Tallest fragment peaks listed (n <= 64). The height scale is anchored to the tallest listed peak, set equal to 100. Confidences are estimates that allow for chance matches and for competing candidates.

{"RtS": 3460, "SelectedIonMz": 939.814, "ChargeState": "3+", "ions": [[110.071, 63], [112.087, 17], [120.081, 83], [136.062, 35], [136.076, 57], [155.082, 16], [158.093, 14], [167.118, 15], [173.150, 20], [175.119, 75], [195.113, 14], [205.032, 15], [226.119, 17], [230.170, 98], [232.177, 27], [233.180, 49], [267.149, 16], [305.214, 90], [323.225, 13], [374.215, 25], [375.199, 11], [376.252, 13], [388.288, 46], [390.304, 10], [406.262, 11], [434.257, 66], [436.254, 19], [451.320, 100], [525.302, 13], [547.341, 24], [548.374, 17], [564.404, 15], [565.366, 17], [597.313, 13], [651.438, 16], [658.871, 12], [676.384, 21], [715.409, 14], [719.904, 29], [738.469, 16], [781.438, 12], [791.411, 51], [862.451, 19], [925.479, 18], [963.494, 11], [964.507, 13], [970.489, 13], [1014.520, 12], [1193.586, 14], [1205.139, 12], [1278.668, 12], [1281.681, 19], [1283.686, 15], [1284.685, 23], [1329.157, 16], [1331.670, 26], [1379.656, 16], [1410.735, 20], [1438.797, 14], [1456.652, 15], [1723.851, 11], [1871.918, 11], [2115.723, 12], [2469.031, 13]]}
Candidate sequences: {"(tmtpro)-ELEDATETADAMNREVSSLK(tmtpro)": 0.99}
Mods: a TMTpro tag on the N-terminus and a TMTpro tag on K20
Molecular formula: C105[13C]14H199N27[15N]4O44S
Theoretical neutral mass: 2816.4359 Da
Intensity explained: 32%
Source protein: Myosin-9 (MYH9, P35579)
Residues: 1899-1918
Taxon: Homo sapiens
Measured neutral mass: 2816.420 Da
Ion assignments:
m/z 451.320: y1+
m/z 564.404: y2+
m/z 651.438: y3+
m/z 738.469: y4+
m/z 1438.797: y10+
m/z 719.904: y10++
m/z 434.257: b1+
m/z 547.341: b2+
m/z 676.384: b3+
m/z 791.411: b4+
m/z 862.451: b5+
m/z 963.494: b6+
m/z 1193.586: b8+
m/z 1379.656: b10+
m/z 406.262: a1+
m/z 112.087: imm R-NH3
m/z 305.214: intact tag

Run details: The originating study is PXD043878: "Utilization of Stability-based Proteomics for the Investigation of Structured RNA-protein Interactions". This sample is of Homo sapiens origin. LNCaP nuclear lysates treated with RNA ligands; SPROX, TPP or triple helix pulldown; iFASP digestion, TMT 16-plex labelling, offline C18 cleanup; LC-MS/MS on Orbitrap Exploris 480. Digestion of the proteins employed trypsin. Run on Orbitrap Exploris 480, fragmented with HCD.